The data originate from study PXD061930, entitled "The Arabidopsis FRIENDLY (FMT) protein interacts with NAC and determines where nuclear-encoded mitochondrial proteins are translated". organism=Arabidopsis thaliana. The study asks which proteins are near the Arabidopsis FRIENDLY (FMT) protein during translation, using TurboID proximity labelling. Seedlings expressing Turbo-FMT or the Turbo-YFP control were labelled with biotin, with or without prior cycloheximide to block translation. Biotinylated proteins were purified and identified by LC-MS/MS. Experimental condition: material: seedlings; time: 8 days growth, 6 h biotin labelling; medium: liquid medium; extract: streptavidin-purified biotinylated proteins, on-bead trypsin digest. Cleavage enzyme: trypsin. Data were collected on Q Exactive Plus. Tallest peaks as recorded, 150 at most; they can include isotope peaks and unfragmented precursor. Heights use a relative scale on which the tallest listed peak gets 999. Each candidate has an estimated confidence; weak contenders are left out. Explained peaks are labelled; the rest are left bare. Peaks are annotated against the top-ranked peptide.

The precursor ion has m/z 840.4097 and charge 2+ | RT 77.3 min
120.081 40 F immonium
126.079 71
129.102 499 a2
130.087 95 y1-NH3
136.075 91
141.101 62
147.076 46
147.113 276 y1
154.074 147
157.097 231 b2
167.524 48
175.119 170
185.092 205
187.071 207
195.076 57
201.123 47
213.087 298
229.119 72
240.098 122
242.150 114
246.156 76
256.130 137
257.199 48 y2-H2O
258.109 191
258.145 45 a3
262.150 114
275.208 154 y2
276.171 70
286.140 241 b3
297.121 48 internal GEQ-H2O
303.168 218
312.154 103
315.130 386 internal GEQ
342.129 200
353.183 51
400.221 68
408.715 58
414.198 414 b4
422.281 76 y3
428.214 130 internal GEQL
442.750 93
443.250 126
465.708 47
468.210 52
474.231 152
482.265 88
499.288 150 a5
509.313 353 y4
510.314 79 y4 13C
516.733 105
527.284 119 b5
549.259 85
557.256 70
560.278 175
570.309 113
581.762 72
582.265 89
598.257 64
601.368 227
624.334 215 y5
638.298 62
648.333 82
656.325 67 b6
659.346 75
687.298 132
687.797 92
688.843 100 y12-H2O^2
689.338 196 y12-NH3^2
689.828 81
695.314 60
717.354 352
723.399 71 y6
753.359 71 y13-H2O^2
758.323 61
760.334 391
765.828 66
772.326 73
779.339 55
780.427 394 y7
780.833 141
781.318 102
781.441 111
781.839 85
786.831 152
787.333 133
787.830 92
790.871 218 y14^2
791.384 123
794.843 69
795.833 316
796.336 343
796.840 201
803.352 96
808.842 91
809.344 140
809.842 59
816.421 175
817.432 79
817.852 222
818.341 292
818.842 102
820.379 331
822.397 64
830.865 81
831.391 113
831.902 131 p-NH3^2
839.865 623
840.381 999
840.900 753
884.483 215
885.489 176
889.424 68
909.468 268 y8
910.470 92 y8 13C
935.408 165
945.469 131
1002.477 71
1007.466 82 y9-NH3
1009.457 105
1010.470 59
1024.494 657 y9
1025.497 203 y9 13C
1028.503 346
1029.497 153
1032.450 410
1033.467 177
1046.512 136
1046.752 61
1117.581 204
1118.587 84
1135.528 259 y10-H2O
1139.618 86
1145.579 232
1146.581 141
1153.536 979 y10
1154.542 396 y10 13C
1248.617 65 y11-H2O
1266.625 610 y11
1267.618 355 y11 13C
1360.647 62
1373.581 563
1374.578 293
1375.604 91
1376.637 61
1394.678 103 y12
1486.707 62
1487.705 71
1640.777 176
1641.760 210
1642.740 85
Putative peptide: VGEQLEDEGVDSFKK, 99%
PTMs: none | Formula: C72H114N18O28 | Error: -0.1 ppm | Cleavages seen: 14 of 14 | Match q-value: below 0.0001